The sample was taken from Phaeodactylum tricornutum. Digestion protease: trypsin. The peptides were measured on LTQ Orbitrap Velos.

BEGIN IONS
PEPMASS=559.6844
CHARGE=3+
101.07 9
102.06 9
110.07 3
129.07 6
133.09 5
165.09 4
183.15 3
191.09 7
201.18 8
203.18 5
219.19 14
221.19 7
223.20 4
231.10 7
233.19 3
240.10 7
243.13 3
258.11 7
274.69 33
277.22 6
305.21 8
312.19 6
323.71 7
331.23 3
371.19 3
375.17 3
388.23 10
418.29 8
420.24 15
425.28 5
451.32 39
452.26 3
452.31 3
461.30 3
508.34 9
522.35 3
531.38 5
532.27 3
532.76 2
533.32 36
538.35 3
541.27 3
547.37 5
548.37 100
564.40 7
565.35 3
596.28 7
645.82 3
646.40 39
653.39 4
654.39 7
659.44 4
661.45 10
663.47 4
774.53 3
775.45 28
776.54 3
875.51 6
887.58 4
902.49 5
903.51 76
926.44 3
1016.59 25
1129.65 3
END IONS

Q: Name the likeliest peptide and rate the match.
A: [iTRAQ8plex]-DILEQILPK[iTRAQ8plex]
Estimated confidence: 0.99

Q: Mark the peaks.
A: [(451.32, "y1 +K[iTRAQ8plex]"), (548.37, "y2 +P"), (274.69, "y2(2+)"), (661.45, "y3 +L"), (331.23, "y3(2+)"), (774.53, "y4 +I"), (420.24, "b1 +[iTRAQ8plex]-D"), (533.32, "b2 +I"), (646.40, "b3 +L"), (775.45, "b4 +E"), (903.51, "b5 +Q"), (1016.59, "b6 +I"), (875.51, "a5"), (240.10, "EQ-H2O internal"), (243.13, "LE internal"), (258.11, "EQ internal"), (371.19, "LEQ internal"), (101.07, "Q immonium"), (102.06, "E immonium"), (305.21, "intact tag")]

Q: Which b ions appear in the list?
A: b1, b2, b3, b4, b5 and b6.

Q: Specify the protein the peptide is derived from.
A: Dolichol-phosphate mannosyltransferase subunit 1 (PTTT1_LOCUS54530, A0A8J9SJG5), residues 169 to 177.

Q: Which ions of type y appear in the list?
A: y1, y2, y3 and y4.